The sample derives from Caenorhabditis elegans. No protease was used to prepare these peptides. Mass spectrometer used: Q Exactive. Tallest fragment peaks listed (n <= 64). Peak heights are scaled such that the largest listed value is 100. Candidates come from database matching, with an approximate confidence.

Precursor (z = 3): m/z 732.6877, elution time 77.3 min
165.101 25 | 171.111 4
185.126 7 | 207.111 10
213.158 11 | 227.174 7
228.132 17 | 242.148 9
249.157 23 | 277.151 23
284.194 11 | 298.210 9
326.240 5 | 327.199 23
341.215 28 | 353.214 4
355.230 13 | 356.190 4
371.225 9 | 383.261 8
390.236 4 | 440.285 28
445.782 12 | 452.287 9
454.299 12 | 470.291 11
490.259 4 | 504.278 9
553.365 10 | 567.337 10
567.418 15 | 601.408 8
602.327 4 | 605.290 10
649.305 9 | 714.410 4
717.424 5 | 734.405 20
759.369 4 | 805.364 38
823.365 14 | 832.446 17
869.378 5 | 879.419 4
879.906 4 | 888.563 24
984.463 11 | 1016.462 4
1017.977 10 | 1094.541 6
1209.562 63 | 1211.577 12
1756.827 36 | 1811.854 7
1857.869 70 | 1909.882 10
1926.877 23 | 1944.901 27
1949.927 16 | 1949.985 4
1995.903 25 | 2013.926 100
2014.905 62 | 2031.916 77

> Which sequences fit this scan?
LYLKQADFDDPRM[+15.9949]FTSSF-[-0.9840], confident, 98%

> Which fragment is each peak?
y1+ = 165.101 | a2+ = 249.157 | b2+ = 277.151 | b3+ = 390.236 | b8++ = 490.259 | b10++ = 605.290 | internal-PRM[+15.9949]FT = 649.305 | b6+ = 717.424 | b13++ = 805.364 | b7+ = 832.446 | b17++ = 1016.462 | b9+ = 1094.541 | b10+ = 1209.562 | b14+ = 1756.827 | b15+ = 1857.869 | b16-H2O+ = 1926.877 | b16+ = 1944.901 | b17-H2O+ = 2013.926 | b17-NH3+ = 2014.905 | b17+ = 2031.916

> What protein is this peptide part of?
Neuropeptide-like protein 7 (nlp-7, Q19569), residues 23 to 40.

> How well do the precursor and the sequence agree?
The deviation from the calculated m/z of 732.6859 is +2.5 ppm.